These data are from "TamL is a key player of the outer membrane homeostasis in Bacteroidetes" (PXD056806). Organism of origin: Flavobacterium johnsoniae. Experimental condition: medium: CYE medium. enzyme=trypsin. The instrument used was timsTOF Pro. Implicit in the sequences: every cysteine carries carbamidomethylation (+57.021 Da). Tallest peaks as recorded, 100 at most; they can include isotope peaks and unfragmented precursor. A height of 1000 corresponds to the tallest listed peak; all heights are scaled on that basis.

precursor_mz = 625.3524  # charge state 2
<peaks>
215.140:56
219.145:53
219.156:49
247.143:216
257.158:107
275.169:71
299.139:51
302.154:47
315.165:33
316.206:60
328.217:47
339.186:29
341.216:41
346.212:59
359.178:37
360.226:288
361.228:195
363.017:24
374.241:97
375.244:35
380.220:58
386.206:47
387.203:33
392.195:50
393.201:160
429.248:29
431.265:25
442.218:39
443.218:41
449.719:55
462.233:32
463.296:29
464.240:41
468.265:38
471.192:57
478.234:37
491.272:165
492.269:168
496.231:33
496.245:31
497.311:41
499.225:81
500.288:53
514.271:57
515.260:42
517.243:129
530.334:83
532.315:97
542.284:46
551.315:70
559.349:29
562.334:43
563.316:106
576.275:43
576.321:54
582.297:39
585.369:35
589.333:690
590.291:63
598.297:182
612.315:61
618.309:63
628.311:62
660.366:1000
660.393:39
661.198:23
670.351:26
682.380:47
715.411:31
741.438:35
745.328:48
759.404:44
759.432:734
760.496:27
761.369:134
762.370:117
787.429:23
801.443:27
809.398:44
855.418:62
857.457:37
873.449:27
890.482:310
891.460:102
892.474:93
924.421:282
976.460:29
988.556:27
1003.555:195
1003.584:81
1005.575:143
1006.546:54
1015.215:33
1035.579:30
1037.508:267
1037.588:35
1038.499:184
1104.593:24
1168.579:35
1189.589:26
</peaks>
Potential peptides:
  VFLMVAGSAVQK | 99%
PTMs: none; Elemental formula: C57H96N14O15S; Theoretical neutral mass: 1248.6900 Da; Intensity explained: 46%; Backbone bonds with an ion: 8 of 11; Residues the ladder does not order: V1-F2, S8-A9, Q11-K12
Fragment ions:
ion	m/z
y2	275.169
y3	374.241
y5	532.315
y6	589.333
y7	660.366
y8	759.432
y8²⁺	380.220
y9	890.482
y10	1003.555
b2	247.143
b3	360.226
b4	491.272
y2-H2O	257.158
y8-H2O	741.438
y9-NH3	873.449
b8-H2O	787.429
a2	219.145
internal MVA	302.154
internal VAGS	315.165
y3 13C	375.244